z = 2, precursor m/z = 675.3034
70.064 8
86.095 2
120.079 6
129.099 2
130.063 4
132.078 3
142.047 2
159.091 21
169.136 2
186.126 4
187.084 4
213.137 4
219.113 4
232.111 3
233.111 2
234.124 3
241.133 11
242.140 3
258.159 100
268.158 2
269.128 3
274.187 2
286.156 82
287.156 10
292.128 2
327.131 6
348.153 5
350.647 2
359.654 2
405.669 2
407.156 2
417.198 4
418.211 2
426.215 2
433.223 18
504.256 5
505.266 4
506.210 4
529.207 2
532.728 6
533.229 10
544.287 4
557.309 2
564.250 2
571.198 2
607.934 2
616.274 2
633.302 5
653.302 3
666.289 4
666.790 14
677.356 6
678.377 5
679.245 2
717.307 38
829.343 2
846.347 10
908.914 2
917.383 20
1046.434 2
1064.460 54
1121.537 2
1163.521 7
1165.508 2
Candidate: WVFAEPNDEDK
Certainty: 0.99
Mods: none
Chemical formula: C61H84N14O21
Precursor error: -1.0 ppm
Matched intensity: 76%
Organism: Methylotuvimicrobium alcaliphilum
Observed mass: 1348.592 Da
Order not shown by the fragments: P6-N7, D8-K11
Fragment annotation: 70.064 -> imm(P) | 120.079 -> imm(F) | 159.091 -> imm(W) | 219.113 -> internal FA | 258.159 -> a_2 | 286.156 -> b_2 | 327.131 -> internal PND | 348.153 -> internal FAE | 350.647 -> y_6-17^2 | 433.223 -> b_3 | 504.256 -> b_4 | 506.210 -> y_4 | 532.728 -> y_9^2 | 571.198 -> internal PNDED | 633.302 -> b_5 | 666.289 -> prec-18^2 | 666.790 -> prec-17^2 | 717.307 -> y_6 | 846.347 -> y_7 | 917.383 -> y_8 | 1046.434 -> y_9-18 | 1064.460 -> y_9 | 1163.521 -> y_10

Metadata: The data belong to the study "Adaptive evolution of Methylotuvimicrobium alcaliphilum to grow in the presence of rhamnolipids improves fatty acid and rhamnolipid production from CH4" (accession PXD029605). Organism of origin: Methylotuvimicrobium alcaliphilum 20Z. The study asks how a Methylotuvimicrobium alcaliphilum strain adapted by laboratory evolution to tolerate rhamnolipids differs from its parent when grown on methane without rhamnolipids. The wild-type and adapted (DASS) strains were grown in triplicate in Pi medium under methane–air, and cells were harvested at 24 and 48 h for whole-proteome analysis. Proteomic results were combined with metabolite and fatty acid measurements. Recorded for this sample: material: cells; medium: Pi medium with methane. The proteins underwent trypsin digestion. Acquired on 6550 iFunnel Q-TOF LC/MS.